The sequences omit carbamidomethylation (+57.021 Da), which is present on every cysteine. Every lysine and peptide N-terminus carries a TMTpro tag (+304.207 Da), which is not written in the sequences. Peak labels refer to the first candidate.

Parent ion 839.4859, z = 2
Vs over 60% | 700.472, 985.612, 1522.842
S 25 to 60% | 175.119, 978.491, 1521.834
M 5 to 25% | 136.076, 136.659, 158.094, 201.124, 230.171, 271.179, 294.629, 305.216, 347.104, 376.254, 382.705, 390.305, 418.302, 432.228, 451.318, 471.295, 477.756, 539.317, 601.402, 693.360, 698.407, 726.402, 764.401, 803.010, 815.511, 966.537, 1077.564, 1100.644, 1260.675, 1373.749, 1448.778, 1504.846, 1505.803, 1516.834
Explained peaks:
158.09 → y1-NH3
175.12 → y1
201.12 → internal-LS
271.18 → y2-NH3
305.22 → intact tag
347.10 → internal-CDA
390.31 → a1
418.30 → b1
471.30 → y4-NH3
601.40 → y5
693.36 → b3
700.47 → y6
764.40 → b4
815.51 → y7
978.49 → b6
985.61 → y9
1077.56 → b7
1100.64 → y10
1260.68 → y11
What it could be:
1. LCDAVDVLLSLR (firm, 99%)
PTMs: only the fixed ones | Share of listed intensity explained: 55% | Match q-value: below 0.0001 | Order not fixed by the main ion series: L8-L11

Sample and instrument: Material from Mus musculus was analysed. Recorded for this sample: material: medial prefrontal cortex. Proteins were digested with trypsin. Note that the instrument was Orbitrap Fusion Lumos.